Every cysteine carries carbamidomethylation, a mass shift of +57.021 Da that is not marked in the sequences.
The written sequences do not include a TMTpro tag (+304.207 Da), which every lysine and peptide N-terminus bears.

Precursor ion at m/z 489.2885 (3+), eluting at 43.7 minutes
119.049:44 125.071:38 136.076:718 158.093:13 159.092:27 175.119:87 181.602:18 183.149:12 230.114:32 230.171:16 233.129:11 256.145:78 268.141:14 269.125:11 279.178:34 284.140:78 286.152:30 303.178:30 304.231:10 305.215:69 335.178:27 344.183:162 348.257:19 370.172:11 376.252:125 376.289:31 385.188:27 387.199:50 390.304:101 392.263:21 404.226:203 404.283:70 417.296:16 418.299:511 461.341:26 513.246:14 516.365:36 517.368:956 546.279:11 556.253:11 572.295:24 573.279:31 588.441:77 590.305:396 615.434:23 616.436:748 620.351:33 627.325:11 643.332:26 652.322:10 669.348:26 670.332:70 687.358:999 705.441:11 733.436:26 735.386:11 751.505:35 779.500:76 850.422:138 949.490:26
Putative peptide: LVVYPWTQR
How sure: 99%
Alternatives: n/a
Modified residues: only the fixed ones; Error: +1.6 ppm; Share of listed intensity explained: 89%; Bonds covered: 8 of 8; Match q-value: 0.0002; Cleavage: one end was not made by the enzyme
Fragment ions: 175.12 y1; 303.18 y2; 404.23 y3; 590.31 y4; 687.36 y5; 344.18 y5++; 850.42 y6; 949.49 y7; 418.30 b1; 517.37 b2; 616.44 b3; 779.50 b4; 158.09 y1-NH3; 286.15 y2-NH3; 387.20 y3-NH3; 572.30 y4-H2O; 573.28 y4-NH3; 669.35 y5-H2O; 670.33 y5-NH3; 335.18 y5-H2O++; 390.30 a1; 588.44 a3; 751.51 a4; 230.11 int(TQ); 256.15 int(PW-CO); 284.14 int(PW); 385.19 int(PWT); 513.25 int(PWTQ); 136.08 immonium Y; 159.09 immonium W; 305.22 cleaved tag

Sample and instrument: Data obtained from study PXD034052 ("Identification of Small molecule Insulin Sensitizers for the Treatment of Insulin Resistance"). This sample is of Mus musculus origin. Recorded for this sample: multiplex: pooled TMTpro-16plex channels of mixed experimental conditions. Digestion was done with trypsin. Instrument used: Orbitrap Eclipse. Fragmentation used: HCD.